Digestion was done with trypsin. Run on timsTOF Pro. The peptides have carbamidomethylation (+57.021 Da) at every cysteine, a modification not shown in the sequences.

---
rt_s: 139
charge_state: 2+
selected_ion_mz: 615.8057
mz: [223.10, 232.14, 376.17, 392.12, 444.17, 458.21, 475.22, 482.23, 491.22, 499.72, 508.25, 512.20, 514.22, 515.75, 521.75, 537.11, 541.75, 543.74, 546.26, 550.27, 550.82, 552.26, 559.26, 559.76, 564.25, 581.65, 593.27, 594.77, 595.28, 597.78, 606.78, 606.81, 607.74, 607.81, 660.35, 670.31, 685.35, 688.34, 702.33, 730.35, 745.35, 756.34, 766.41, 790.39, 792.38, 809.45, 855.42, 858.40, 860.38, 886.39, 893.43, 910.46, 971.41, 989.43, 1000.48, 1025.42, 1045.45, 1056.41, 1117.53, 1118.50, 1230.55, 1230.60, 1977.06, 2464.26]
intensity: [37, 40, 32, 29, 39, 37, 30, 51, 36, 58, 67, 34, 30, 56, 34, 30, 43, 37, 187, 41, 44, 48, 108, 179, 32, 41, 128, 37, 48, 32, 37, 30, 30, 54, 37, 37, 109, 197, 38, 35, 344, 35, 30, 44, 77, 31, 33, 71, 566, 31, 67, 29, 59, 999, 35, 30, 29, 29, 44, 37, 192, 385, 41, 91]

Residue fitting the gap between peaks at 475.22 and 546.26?
For a gap of 71.04, the match is alanine (A), with residue mass 71.04.

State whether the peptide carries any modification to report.
Nope.

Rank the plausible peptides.
IKEDGAAAQDGR
Probability: 99%

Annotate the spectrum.
y2: 232.14
y4-NH3: 458.21
y4: 475.22
y5: 546.26
y11++: 559.26
parent-H2O++: 606.81
b7: 685.35
y7: 688.34
y8: 745.35
y9: 860.38
y10-H2O: 971.41
y10: 989.43
y11: 1117.53
parent: 1230.60

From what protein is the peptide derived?
Synaptojanin-2-binding protein (Synj2bp, Q9D6K5), residues 47 to 58 (not unique: other genes encoding it, 3).

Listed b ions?
b7.